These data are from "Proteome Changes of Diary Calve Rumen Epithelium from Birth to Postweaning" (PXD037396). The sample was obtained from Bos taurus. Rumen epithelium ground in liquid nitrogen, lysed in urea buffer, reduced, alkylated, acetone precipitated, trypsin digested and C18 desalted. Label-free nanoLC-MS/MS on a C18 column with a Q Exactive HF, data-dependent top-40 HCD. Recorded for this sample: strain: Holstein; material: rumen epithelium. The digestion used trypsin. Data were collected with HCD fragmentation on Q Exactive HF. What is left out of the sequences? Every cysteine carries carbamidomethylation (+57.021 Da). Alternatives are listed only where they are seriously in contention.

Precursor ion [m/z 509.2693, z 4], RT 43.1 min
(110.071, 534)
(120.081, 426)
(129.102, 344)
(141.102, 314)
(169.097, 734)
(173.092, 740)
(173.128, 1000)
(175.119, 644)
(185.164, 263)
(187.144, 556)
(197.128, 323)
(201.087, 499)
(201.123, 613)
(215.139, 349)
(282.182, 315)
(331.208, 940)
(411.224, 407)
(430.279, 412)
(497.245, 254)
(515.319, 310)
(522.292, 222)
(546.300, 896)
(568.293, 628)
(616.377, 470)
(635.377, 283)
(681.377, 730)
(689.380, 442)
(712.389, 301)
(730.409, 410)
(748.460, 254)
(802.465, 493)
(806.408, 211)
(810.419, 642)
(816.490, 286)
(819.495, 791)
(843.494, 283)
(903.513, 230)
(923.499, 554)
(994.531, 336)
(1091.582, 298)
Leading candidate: NIHINDNVLHSAFEVGVR (about even)
Measured neutral mass: 2033.048 Da
Peaks accounted for: imm H = 110.07, imm F = 120.08, y_1 = 175.12, y_3 = 331.21, y_4 = 430.28